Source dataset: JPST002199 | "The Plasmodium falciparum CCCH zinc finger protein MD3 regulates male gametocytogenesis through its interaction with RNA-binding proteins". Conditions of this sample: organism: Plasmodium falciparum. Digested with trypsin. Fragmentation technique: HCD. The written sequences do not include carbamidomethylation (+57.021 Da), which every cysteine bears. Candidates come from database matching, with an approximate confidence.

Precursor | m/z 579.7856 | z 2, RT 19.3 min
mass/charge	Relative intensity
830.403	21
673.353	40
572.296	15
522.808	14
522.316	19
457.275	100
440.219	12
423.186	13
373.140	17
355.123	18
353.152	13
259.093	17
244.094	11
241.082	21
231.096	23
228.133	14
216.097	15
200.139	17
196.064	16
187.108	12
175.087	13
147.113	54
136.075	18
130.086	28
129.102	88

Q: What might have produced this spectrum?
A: EENITDPNVK
Chance of being right: 99%
Close rivals: none close

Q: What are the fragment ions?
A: 147.113 y1; 457.275 y4; 572.296 y5; 673.353 y6; 259.093 b2; 373.140 b3; 129.102 y1-H2O; 130.086 y1-NH3; 241.082 b2-H2O; 355.123 b3-H2O; 231.096 a2; 200.139 int(NI-CO); 216.097 int(EN-CO); 228.133 int(NI); 244.094 int(EN)

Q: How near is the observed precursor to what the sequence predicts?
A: Theory gives m/z 579.7855; the error is then +0.2 ppm.

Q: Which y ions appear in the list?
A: y1, y4, y5 and y6.

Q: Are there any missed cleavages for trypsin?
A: None.

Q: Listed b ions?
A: b2 and b3.